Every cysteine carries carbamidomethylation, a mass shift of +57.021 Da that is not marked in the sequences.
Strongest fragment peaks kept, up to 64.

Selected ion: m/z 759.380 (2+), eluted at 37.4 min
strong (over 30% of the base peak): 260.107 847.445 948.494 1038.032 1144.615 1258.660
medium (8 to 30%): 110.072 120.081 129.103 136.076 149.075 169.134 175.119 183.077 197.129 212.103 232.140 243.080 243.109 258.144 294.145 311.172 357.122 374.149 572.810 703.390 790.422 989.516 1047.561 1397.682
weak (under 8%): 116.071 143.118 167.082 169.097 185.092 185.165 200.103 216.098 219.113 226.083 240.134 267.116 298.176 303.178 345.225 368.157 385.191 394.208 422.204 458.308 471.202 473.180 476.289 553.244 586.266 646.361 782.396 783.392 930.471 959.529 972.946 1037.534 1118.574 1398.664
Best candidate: MQNPVTGSGGMLIGR
How sure: 0.99
Modifications: none
Chemical formula: C62H108N20O20S2
Calculated monoisotopic mass: 1516.7490 Da
Intensity explained: 68%
Bonds covered: 11 of 14
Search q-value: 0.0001
Taxon: Myxococcus xanthus
Measured neutral mass: 1516.745 Da
Stretches of unproven order: M1-Q2, G9-M11
Assignments:
- 169.134: int. PV-CO
- 175.119: y1
- 197.129: int. PV
- 212.103: int. NP
- 232.140: y2
- 240.134: int. VTG-H2O
- 243.080: b2-NH3
- 243.109: int. QN
- 258.144: int. VTG
- 260.107: b2
- 298.176: int. PVT
- 311.172: int. NPV
- 345.225: y3
- 357.122: b3-NH3
- 374.149: b3
- 458.308: y4
- 471.202: b4
- 553.244: b5-NH3
- 572.810: y12++
- 703.390: y7
- 790.422: y8
- 847.445: y9
- 948.494: y10
- 1047.561: y11
- 1144.615: y12
- 1258.660: y13

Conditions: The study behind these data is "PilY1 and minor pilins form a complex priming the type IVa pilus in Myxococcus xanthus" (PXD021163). This sample is of Myxococcus xanthus DK 1622 origin. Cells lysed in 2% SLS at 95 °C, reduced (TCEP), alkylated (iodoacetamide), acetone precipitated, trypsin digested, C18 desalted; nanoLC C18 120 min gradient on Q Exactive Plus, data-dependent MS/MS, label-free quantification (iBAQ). Recorded for this sample: strain: DK1622 derivative. The proteins had been digested by trypsin.